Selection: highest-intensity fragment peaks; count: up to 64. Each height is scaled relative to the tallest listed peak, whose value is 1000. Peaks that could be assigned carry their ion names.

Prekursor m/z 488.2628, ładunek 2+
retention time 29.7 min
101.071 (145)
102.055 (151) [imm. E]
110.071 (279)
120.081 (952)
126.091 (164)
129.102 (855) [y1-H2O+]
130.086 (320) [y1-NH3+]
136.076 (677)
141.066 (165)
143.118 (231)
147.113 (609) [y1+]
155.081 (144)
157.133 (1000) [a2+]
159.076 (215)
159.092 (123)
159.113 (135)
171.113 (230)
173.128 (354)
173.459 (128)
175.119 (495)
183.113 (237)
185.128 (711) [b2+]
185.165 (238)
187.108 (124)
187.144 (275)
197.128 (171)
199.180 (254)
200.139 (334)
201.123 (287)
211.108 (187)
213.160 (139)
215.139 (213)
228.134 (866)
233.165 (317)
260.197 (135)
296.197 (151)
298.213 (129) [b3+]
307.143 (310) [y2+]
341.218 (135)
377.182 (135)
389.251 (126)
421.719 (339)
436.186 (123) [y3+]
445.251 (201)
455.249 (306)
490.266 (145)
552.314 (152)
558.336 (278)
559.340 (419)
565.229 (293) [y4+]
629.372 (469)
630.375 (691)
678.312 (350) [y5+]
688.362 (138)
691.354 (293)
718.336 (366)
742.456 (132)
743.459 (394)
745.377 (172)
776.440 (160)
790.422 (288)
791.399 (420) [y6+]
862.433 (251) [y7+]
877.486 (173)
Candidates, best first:
- LALLEEC[Carbamidomethyl]K, probability 0.99
Precursor mass error: +0.4 ppm
Bond coverage: 7 of 7
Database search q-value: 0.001
Order taken from the database: none

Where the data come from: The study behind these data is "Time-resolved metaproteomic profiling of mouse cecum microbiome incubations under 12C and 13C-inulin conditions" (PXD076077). The digest was prepared with trypsin. The mass spectrometer used was Orbitrap Fusion, with HCD as the fragmentation method.